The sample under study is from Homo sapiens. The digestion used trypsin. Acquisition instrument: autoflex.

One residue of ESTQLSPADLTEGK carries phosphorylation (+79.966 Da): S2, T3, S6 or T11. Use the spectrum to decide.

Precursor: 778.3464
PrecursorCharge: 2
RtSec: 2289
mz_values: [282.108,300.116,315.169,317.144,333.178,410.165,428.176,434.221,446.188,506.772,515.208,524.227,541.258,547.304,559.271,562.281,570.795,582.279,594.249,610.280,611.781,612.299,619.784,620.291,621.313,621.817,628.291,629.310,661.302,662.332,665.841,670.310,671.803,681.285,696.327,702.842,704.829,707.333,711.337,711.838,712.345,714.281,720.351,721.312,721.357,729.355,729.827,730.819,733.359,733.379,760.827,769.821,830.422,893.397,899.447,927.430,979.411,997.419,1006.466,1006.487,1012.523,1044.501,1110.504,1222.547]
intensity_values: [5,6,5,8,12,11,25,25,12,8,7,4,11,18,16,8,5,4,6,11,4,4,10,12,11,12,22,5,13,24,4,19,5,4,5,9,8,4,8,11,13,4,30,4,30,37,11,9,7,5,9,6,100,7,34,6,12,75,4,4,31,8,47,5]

The site turns out to be S6: ESTQLS(+79.97)PADLTEGK. S6 fits b5 at 559.271, y9 at 997.419 and y10 at 1110.504; the alternative, T3, fails to. Looking at y12^2 at 670.310, y9 at 997.419 and y10 at 1110.504, the match is with S6, not with S2. There is a fit between y4 at 434.221, y6 at 662.332 and y8 at 830.422 and S6, and none between y4 at 434.221, y6 at 662.332 and y8 at 830.422 and T11.

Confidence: almost certain, 99%
Peak assignments: 300.116 = b3-18; 315.169 = y3-18; 317.144 = internal STQ; 333.178 = y3; 428.176 = b4-18; 434.221 = y4; 446.188 = b4; 506.772 = y10-98^2; 541.258 = b5-18; 547.304 = y5; 559.271 = b5; 570.795 = y11-98^2; 619.784 = y11^2; 620.291 = y11^2+i; 621.313 = y12-98^2; 621.817 = y12-98^2+i; 628.291 = b6-98; 661.302 = y12-18^2; 662.332 = y6; 670.310 = y12^2; 704.829 = y13-18^2; 729.355 = p-98^2; 733.379 = y7; 769.821 = p-17^2; 830.422 = y8; 899.447 = y9-98; 979.411 = y9-18; 997.419 = y9; 1012.523 = y10-98; 1110.504 = y10